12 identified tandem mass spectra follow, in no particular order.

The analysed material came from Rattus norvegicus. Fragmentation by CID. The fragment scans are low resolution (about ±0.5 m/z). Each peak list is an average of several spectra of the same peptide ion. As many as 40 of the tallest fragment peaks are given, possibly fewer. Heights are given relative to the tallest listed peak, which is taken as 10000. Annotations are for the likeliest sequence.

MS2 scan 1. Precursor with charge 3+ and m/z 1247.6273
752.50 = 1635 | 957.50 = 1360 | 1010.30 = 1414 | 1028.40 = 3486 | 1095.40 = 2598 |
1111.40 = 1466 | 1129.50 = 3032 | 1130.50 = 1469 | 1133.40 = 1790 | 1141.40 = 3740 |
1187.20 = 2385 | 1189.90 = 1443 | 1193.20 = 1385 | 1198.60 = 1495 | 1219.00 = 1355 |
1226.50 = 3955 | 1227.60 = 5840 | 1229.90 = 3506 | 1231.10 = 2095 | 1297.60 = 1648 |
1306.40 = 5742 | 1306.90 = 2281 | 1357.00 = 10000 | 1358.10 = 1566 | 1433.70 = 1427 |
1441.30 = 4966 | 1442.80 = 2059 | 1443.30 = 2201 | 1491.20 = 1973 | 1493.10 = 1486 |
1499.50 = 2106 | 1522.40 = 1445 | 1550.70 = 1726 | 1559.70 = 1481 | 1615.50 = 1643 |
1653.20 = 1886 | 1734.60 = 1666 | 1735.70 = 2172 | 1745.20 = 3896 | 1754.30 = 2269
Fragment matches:
752.50 → y6
1095.40 → y9
1226.50 → y10
1441.30 → y12
1227.60 → y21^2
1306.40 → y23^2
1357.00 → y24^2
1443.30 → y26^2
1499.50 → y27^2
957.50 → b9
1028.40 → b10
1129.50 → b11
1559.70 → b29^2
1754.30 → b32^2
1297.60 → y23-H2O^2
1198.60 → b12-H2O
1141.40 → b22-H2O^2
1550.70 → b29-H2O^2
1745.20 → b32-H2O^2
1130.50 → b11+i
Peptide call: LSEVQSVITATSANTELVLETLSQMDDLEEFLSK (0.90)

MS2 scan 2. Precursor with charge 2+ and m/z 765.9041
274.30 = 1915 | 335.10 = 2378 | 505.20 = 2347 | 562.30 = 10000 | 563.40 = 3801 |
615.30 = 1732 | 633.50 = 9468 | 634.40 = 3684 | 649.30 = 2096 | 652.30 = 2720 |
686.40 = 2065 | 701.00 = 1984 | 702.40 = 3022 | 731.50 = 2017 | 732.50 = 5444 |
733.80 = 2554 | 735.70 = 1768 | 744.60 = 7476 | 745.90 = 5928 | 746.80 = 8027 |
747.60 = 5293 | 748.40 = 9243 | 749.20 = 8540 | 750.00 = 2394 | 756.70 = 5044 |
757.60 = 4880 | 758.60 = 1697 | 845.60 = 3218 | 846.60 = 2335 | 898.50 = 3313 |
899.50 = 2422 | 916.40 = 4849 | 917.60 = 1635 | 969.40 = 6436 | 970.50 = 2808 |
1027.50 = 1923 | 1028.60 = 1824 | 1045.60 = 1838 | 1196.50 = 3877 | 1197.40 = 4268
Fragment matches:
335.10 → y3
505.20 → y5
562.30 → y6
633.50 → y7
845.60 → y9
916.40 → y10
1045.60 → y11
615.30 → b6
686.40 → b7
898.50 → b9
969.40 → b10
1196.50 → b13
1027.50 → y11-H2O
756.70 → p-H2O^2
563.40 → y6+i
634.40 → y7+i
899.50 → b9+i
917.60 → y10+i
970.50 → b10+i
Peptide call: LGEDAEAVLAGAVSTK (0.99)
Protein match: Mitochondrial coenzyme A transporter SLC25A42 (Slc25a42, P0C546)
Residues: 12-27

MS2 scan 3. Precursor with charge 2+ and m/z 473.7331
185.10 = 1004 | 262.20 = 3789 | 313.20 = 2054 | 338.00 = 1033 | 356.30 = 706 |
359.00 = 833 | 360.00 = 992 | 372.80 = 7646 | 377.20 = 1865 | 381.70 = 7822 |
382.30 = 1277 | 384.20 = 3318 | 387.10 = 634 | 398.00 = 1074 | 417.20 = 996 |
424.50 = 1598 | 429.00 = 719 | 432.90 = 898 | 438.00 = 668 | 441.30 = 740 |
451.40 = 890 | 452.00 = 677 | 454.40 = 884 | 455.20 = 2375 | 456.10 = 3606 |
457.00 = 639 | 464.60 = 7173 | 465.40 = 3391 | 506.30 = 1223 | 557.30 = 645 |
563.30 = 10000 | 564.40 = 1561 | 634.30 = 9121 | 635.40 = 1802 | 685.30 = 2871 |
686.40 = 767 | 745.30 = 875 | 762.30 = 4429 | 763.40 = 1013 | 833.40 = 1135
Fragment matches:
262.20 → y2
377.20 → y3
506.30 → y4
563.30 → y5
634.30 → y6
762.30 → y7
381.70 → y7^2
833.40 → y8
417.20 → y8^2
185.10 → b2
313.20 → b3
384.20 → b4
441.30 → b5
685.30 → b7
745.30 → y7-NH3
356.30 → a4
464.60 → p-H2O^2
564.40 → y5+i
635.40 → y6+i
686.40 → b7+i
763.40 → y7+i
Peptide call: IAQAGEDSR (0.99)

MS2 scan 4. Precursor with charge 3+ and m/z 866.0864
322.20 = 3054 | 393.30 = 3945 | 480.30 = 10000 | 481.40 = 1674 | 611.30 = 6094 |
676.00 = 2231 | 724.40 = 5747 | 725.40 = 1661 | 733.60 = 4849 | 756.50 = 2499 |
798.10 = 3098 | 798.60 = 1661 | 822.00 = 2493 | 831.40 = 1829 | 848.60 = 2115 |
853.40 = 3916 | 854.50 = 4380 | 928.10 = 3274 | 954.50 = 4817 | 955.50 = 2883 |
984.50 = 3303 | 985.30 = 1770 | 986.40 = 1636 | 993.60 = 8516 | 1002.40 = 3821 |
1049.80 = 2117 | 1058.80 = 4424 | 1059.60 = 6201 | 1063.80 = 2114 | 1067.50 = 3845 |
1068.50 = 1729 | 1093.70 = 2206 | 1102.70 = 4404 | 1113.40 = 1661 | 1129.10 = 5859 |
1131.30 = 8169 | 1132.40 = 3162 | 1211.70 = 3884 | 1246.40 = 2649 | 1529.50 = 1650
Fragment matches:
322.20 → y2
393.30 → y3
480.30 → y4
611.30 → y5
724.40 → y6
853.40 → y7
954.50 → y8
1067.50 → y9
676.00 → y12^2
733.60 → y13^2
798.10 → y14^2
854.50 → y15^2
1063.80 → y19^2
1002.40 → b10
1246.40 → b12
822.00 → b16^2
993.60 → b19^2
1058.80 → b20^2
1102.70 → b21^2
1211.70 → b23^2
756.50 → b15-H2O^2
928.10 → b18-H2O^2
1093.70 → b21-H2O^2
1129.10 → b22-H2O^2
984.50 → b10-H2O or b19-H2O^2
481.40 → y4+i
725.40 → y6+i
1068.50 → y9+i
Peptide call: GQDLGDTTTLEDPSVITEIMSAFR (0.99)

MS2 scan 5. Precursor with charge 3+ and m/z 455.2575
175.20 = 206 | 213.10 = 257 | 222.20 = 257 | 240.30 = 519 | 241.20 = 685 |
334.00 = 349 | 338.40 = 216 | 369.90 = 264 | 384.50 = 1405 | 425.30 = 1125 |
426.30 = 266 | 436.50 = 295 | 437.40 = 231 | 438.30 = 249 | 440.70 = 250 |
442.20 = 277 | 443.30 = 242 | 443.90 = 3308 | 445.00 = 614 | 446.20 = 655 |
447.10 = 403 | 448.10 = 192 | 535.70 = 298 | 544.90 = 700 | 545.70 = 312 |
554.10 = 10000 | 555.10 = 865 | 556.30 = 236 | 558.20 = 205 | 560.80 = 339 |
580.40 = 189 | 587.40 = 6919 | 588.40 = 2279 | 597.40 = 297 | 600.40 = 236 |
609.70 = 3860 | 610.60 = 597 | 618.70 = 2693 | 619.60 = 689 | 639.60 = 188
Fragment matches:
175.20 → y1
425.30 → y3
384.50 → y6^2
554.10 → y9^2
618.70 → y10^2
597.40 → b5
426.30 → y3+i
Peptide call: KEPLETLKSYR (0.99)
Protein match: Mitochondrial amidoxime reducing component 2 (Mtarc2, O88994)
Residues: 289-299

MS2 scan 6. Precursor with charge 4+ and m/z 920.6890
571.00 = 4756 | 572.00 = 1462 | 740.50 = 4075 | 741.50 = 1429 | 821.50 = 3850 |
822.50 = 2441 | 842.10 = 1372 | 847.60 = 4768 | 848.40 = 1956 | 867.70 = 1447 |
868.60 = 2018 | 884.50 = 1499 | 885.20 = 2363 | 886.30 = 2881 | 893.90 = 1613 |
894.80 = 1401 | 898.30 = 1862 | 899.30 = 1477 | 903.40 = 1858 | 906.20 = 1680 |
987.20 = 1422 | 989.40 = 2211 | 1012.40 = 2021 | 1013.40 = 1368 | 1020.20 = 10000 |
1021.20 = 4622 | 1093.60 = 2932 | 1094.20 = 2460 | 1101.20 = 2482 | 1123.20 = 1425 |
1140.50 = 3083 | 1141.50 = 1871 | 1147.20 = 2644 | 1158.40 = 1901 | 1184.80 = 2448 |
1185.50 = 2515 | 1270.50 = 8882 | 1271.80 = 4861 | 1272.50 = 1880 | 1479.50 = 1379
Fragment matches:
1479.50 → y12
740.50 → y12^2
1020.20 → y17^2
1158.40 → y19^2
1270.50 → y21^2
847.60 → y21^3
1147.20 → y29^3
1184.80 → y30^3
1012.40 → b9
1140.50 → b10
571.00 → b10^2
821.50 → b14^2
987.20 → b17^2
1101.20 → b19^2
1093.60 → y18^2 or y28^3
1013.40 → b9+i
1141.50 → b10+i
Peptide call: KLC[+57.0215]MAALSHQPQEFPAYVEPTNDEIC[+57.0215]EAFRK (0.90)
Protein match: Vitamin D-binding protein (Gc, P04276)
Residues: 120-150

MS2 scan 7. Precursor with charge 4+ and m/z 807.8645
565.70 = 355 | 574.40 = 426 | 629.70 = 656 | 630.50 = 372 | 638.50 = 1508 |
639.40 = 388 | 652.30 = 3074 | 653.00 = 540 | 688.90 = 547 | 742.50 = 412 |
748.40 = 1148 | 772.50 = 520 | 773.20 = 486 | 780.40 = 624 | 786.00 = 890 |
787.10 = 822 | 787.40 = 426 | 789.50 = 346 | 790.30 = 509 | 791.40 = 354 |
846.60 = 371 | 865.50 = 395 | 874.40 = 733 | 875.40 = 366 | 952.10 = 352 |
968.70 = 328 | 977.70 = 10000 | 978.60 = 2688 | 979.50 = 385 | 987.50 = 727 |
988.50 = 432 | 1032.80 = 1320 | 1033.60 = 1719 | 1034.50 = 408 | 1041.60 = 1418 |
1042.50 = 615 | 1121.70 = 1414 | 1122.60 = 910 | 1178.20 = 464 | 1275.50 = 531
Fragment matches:
977.70 → y16^2
652.30 → y16^3
1121.70 → y18^2
748.40 → y18^3
1178.20 → y19^2
786.00 → y19^3
874.40 → b8
987.50 → b9
574.40 → b10^2
1275.50 → b11
638.50 → b11^2
1032.80 → y17-H2O^2 or y17-NH3^2
1041.60 → y17^2 or y9
875.40 → b8+i
988.50 → b9+i
Peptide call: KFVEGNAQLC[+57.0215]QPEYIHIC[+57.0215]DGSEEEYGR (0.90)
Protein match: Phosphoenolpyruvate carboxykinase, cytosolic [GTP] (Pck1, P07379)
Residues: 29-55

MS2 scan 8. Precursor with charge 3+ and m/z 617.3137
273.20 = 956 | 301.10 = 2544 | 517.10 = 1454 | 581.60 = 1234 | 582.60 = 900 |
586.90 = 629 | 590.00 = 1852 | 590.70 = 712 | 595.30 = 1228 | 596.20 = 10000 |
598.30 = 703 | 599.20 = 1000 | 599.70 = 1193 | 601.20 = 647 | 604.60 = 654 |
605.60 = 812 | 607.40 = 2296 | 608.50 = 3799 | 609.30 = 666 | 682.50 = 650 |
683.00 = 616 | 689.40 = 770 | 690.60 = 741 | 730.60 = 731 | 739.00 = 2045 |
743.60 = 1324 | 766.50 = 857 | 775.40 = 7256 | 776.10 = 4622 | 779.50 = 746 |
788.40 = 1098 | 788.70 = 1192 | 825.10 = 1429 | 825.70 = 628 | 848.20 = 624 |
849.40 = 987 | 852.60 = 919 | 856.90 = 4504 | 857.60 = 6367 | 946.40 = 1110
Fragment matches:
849.40 → y8
689.40 → y13^2
775.40 → y15^2
856.90 → y16^2
301.10 → b2
601.20 → b5
608.50 → b12^2
682.50 → b13^2
739.00 → b14^2
788.70 → b15^2
852.60 → b16^2
766.50 → y15-H2O^2
599.70 → b12-H2O^2
273.20 → a2
Peptide call: HYGDKPVGM[+15.9949]GGTFLVQK (0.99)
Protein match: Ester hydrolase C11orf54 homolog (Q5U2Q3)
Residues: 195-211

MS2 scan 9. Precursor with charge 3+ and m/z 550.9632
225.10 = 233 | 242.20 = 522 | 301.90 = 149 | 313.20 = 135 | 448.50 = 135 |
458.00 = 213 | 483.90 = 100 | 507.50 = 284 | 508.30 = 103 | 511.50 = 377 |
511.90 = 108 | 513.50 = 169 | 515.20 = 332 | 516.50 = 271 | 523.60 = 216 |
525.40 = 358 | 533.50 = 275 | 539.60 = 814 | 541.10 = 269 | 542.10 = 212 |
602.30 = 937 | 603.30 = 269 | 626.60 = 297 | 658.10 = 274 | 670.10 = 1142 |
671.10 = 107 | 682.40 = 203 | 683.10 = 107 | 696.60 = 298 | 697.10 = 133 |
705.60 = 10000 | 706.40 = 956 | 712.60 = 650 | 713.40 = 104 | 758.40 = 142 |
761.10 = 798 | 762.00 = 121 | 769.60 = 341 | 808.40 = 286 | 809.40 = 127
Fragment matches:
602.30 → y6
533.50 → y11^2
626.60 → y12^2
670.10 → y13^2
705.60 → y14^2
769.60 → y15^2
242.20 → b2
525.40 → b10^2
225.10 → b2-NH3
603.30 → y6+i
Peptide call: LQASWVAHGVPPGFGK (0.99)
Protein match: Dimethylglycine dehydrogenase, mitochondrial (Dmgdh, Q63342)
Residues: 313-328

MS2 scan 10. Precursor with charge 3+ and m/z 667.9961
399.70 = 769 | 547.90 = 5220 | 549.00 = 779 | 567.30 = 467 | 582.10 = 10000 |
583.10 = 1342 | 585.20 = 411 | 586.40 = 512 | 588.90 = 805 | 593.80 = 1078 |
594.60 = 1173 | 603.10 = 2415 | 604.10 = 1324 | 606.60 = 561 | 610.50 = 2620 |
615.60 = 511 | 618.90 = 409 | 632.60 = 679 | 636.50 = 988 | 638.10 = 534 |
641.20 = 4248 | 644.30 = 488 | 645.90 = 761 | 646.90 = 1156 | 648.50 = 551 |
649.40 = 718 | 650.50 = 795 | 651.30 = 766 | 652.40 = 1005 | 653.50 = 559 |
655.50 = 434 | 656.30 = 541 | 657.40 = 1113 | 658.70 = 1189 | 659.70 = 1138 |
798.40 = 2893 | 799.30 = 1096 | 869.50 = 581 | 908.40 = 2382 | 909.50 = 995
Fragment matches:
586.40 → y6
798.40 → y8
399.70 → y8^2
869.50 → y9
547.90 → y11^2
908.40 → b11
603.10 → b14^2
593.80 → b14-H2O^2
799.30 → y8+i
909.50 → b11+i
Peptide call: GSGTGHPGTGVPQAPDSPAGVR (0.90)

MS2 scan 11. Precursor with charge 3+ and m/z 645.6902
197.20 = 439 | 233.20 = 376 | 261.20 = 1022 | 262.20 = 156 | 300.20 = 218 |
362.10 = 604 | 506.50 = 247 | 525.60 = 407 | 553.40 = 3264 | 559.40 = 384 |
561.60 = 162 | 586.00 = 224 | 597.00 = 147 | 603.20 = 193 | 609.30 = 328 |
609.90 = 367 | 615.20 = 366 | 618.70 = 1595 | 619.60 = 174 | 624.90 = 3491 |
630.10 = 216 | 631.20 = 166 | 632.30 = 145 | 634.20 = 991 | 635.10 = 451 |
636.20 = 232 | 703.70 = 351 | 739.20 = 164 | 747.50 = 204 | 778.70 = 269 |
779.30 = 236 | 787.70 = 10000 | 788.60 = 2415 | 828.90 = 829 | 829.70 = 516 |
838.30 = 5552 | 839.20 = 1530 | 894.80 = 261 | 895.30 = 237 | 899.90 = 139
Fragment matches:
634.20 → y5
747.50 → y6
630.10 → y10^2
703.70 → y11^2
787.70 → y13^2
838.30 → y14^2
261.20 → b2
362.10 → b3
828.90 → y14-H2O^2
233.20 → a2
635.10 → y5+i
Peptide call: M[+15.9949]LTPAFHFNILKPYVK (0.99)

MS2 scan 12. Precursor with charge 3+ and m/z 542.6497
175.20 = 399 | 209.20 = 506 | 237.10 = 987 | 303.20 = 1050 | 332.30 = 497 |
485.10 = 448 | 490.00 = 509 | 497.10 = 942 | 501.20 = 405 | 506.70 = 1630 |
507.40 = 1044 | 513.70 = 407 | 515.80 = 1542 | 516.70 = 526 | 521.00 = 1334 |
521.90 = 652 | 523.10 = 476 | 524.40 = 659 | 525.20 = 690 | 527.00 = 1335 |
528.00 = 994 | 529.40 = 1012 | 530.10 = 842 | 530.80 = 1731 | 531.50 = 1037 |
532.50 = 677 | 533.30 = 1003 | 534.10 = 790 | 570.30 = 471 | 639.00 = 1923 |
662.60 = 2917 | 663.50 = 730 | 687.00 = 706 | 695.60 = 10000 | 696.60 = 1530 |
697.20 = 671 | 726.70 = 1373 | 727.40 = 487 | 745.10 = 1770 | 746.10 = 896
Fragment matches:
175.20 → y1
303.20 → y2
529.40 → y4
521.00 → y8^2
570.30 → y9^2
639.00 → y10^2
695.60 → y11^2
745.10 → y12^2
497.10 → y12^3
237.10 → b2
662.60 → b11^2
726.70 → b12^2
332.30 → b3-H2O
209.20 → a2
Peptide call: HVLHVQLNRPEKR (0.99)
Protein match: Delta(3,5)-Delta(2,4)-dienoyl-CoA isomerase, mitochondrial (Ech1, Q62651)
Residues: 65-77